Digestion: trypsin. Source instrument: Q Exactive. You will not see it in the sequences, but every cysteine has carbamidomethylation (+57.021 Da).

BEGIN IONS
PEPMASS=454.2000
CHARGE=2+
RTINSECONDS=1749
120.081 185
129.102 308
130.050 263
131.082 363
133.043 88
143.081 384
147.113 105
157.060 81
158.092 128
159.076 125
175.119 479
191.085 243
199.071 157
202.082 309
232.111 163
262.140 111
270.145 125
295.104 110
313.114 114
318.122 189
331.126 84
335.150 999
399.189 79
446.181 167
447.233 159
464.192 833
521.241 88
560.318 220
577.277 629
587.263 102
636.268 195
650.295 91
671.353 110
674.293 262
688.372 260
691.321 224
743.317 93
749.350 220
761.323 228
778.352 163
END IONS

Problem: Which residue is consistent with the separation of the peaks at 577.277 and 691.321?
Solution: The peaks are 114.044 apart, matching asparagine (N) with residue mass 114.043.

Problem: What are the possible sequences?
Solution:
1. (+42.01)-SSNLECR [99%]

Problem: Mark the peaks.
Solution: 130.050 (b1) | 133.043 (C(cam) immonium) | 158.092 (y1-NH3) | 175.119 (y1) | 199.071 (b2-H2O) | 202.082 (SN internal) | 313.114 (b3-H2O) | 318.122 (y2-NH3) | 331.126 (b3) | 335.150 (y2) | 446.181 (y3-H2O) | 464.192 (y3) | 577.277 (y4) | 674.293 (y5-NH3) | 691.321 (y5) | 761.323 (y6-NH3) | 778.352 (y6)

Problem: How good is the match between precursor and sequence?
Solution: Computed m/z 454.2005, giving -1.2 ppm error.

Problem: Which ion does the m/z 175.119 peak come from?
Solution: m/z 175.119, ion y1, the last residue (R), charge 1+.

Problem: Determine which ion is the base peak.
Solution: The m/z 335.150 peak is y2, meaning the last 2 residues (CR), charge 1+.

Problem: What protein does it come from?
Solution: Uncharacterized protein (LOC101260856, A0A3Q7EF07), residues 2 to 8.